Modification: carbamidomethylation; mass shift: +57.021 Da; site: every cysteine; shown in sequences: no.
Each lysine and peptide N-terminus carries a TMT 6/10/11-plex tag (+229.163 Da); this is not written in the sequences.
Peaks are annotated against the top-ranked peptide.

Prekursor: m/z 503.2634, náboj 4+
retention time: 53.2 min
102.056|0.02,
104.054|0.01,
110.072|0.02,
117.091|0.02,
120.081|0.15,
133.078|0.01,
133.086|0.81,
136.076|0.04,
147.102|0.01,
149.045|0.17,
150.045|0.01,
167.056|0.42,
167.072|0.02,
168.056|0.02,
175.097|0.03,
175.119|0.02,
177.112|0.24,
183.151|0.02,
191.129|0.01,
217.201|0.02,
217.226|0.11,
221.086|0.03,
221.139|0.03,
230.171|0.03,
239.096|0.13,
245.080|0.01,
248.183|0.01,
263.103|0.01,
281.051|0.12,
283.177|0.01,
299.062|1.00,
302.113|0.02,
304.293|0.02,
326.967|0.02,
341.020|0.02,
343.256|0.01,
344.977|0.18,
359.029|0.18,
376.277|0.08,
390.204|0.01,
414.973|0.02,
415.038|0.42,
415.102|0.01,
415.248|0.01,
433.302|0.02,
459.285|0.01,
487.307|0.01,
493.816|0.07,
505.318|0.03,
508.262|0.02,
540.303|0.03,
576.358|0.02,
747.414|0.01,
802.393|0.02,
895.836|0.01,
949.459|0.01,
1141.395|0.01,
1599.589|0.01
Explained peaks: Imm-F = 120.081; y1 = 376.277; Imm-Y = 136.076; y2 = 505.318; b2 = 540.303; cleaved tag = 230.171; b4 = 802.393; Imm-E = 102.056; y3 = 576.358; y2-H2O = 487.307; b5 = 949.459
Matches: {"YFFDFLDEQAEK": "90%"}
Error: +2.8 ppm
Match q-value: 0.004
Source protein: Plexin-B2 (Plxnb2, A6K7K6)
Species: Rattus norvegicus
Precursor neutral mass: 2009.024 Da
Residues whose order the peaks leave open: Y1-F2, F3-D4, L6-Q9

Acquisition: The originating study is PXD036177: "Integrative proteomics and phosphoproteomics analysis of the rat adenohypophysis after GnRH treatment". Organism(s): Rattus norvegicus. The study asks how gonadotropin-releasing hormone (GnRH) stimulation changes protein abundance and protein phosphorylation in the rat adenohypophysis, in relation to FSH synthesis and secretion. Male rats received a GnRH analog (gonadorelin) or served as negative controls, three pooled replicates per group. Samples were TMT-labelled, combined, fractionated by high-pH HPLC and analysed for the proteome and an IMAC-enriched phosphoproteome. Conditions of this sample: material: adenohypophysis; multiplexed conditions: negative control and GnRH (gonadorelin) treated. The protease here was trypsin. Run on Q Exactive HF, fragmented with HCD.